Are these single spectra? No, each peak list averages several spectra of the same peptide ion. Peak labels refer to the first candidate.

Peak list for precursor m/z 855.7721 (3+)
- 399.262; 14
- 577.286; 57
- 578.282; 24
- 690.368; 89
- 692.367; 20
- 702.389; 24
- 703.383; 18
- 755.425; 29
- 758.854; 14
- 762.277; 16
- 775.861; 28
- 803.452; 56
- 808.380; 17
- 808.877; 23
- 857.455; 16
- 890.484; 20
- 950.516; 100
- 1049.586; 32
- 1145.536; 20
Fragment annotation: y5+ at 577.286, y6+ at 690.368, y7+ at 803.452, y8+ at 950.516, y9+ at 1049.586, b7+ at 755.425, b10+ at 1145.536, y5+ isotope at 578.282
Sequence: LLTALNEC(cam)TEWGQVFILDSLSR 90%
Modifications: carbamidomethylation on C8; Intensity explained: 66%; Cleavages seen: 7 of 21; Order not fixed by the main ion series: L1-E7, C8-E10, W11-Q13, D18-R22

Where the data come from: The sample material stems from Zea mays. The experiment used CID for fragmentation.